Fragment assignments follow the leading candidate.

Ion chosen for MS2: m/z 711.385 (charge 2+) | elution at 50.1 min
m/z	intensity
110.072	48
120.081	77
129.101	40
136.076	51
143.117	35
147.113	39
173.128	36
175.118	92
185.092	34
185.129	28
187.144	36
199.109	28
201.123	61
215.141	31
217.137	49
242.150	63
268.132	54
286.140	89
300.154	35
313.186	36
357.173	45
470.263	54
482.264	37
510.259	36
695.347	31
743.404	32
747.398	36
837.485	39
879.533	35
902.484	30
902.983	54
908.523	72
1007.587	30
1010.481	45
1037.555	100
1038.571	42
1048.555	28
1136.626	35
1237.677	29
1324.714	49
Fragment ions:
ion	m/z
y1	175.118
y7	837.485
y8	908.523
y9	1037.555
y10	1136.626
y11	1237.677
y12	1324.714
b2	185.092
b3	286.140
b3-H2O	268.132
internal VEA	300.154
imm. Y	136.076
Candidate sequences: {"PSTVEASVSYLLR": "99%"}
Formula: C63H104N16O21 | Monoisotopic mass: 1420.7562 Da | Share of listed intensity explained: 37% | Neutral mass: 1420.755 Da

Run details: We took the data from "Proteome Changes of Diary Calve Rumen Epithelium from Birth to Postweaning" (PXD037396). The specimen is from Bos taurus. Conditions of this sample: strain: Holstein; material: rumen epithelium. The sample was digested using trypsin. Instrument = Q Exactive HF; fragmentation = HCD.